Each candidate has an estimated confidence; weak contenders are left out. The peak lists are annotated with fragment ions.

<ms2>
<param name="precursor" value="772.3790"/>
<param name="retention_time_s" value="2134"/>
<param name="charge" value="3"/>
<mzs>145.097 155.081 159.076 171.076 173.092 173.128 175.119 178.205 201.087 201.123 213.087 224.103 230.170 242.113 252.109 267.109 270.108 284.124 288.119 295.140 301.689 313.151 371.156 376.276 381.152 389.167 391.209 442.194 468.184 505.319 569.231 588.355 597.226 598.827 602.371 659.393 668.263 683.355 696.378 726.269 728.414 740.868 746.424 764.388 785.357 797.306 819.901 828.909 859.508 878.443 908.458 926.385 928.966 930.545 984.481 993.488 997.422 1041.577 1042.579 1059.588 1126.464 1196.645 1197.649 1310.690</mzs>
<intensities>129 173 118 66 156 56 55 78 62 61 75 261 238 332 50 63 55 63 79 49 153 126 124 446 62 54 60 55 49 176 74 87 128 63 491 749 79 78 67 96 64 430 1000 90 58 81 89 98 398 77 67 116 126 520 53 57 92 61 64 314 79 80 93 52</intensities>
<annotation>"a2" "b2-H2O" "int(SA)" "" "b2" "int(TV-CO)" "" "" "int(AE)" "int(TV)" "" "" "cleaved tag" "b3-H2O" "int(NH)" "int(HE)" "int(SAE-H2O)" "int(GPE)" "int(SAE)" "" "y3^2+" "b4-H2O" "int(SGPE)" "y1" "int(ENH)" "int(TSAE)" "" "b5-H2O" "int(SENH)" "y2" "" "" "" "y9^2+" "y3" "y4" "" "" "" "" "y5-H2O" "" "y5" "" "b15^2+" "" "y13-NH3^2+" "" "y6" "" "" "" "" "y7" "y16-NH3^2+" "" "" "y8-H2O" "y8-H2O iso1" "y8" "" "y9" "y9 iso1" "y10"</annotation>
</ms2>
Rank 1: ATSAETVESENHEALSGPEK(tmt)
How sure: 99%
Monoisotopic mass: 2314.1128 Da | Mass error: +1.0 ppm | Bonds covered: 11 of 19 | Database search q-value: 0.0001 | Taxon: Mus musculus | Observed mass: 2314.115 Da | Residues whose order the peaks leave open: A1-T2, S3-E10

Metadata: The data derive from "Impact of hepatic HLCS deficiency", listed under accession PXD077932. Derived from Mus musculus. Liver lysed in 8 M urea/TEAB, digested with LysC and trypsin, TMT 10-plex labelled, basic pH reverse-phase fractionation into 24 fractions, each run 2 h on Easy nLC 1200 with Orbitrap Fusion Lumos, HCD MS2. Experimental condition: run type: fraction series; material: liver; genotype: Hlcs floxed; time: 24 h fasted; tmt mix: eGFP-injected control and iCre-injected Hlcs liver knockout; fraction: 19. The sample was digested using trypsin. Acquisition: HCD on Orbitrap Fusion Lumos.